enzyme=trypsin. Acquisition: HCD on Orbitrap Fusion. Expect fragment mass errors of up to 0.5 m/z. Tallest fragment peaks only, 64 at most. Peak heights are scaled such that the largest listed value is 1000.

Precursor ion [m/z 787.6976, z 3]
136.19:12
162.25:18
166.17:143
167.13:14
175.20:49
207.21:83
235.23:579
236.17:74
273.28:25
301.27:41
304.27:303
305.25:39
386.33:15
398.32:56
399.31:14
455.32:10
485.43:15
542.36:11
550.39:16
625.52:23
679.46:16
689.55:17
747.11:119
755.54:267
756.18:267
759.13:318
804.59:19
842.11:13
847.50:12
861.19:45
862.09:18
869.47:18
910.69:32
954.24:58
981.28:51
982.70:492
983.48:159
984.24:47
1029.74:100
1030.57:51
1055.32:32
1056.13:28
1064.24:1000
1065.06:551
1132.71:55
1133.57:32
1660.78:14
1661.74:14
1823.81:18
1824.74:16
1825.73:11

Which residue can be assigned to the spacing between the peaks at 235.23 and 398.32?
Gap of 163.09 observed, consistent with residue mass 163.06 for tyrosine (Y).

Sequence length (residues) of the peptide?
Number of residues: 20.

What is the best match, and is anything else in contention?
PHYGSVLDNERLTAEEMDER
Assignment confidence: confident, 99%

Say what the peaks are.
175.20: y1 +R
304.27: y2 +E
625.52: y10++
747.11: y12++ +NE
861.19: y14++ +LD
910.69: y15++ +V
954.24: y16++ +S
982.70: y17++ +G
1064.24: y18++ +Y
1132.71: y19++ +H
755.54: y19+++
235.23: b2 +PH
398.32: b3 +Y
455.32: b4 +G
542.36: b5 +S
869.47: b8 +VLD
1029.74: b18++
1055.32: y18-H2O++
207.21: a2
136.19: imm. Y
399.31: b3 13C

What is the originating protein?
Ras GTPase-activating-like protein IQGAP1 (IQGAP1, P46940), residues 15 to 34.

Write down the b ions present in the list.
b2, b3, b4, b5, b8 and b18.